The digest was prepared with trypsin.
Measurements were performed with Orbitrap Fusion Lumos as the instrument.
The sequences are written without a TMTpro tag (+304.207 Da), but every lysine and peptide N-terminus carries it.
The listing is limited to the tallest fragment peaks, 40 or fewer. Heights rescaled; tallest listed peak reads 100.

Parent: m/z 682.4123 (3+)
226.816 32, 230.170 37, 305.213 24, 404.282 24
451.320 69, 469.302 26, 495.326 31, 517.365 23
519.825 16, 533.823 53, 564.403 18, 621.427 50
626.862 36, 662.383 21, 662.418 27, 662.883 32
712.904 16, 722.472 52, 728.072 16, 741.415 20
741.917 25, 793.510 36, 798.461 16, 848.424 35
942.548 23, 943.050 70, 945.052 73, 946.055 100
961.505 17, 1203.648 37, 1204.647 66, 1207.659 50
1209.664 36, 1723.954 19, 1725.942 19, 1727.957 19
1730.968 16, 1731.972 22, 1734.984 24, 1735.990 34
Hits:
- KAEQ[+0.9840]WATGLK, probability 99%
Mods: deamidation on Q4 | Molecular formula: C75[13C]21H156N16[15N]6O25 | Calculated mass: 2044.2139 Da | Share of listed intensity explained: 35% | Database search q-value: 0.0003 | Measured neutral mass: 2044.215 Da
Peak labels:
m/z 305.213: whole tag
m/z 451.320: y1
m/z 469.302: b3^2
m/z 533.823: b4^2
m/z 564.403: y2
m/z 621.427: y3
m/z 626.862: b5^2
m/z 662.383: b6^2
m/z 662.883: b6^2 isotope
m/z 712.904: b7^2
m/z 722.472: y4
m/z 741.415: b8^2
m/z 741.917: b8^2 isotope
m/z 793.510: y5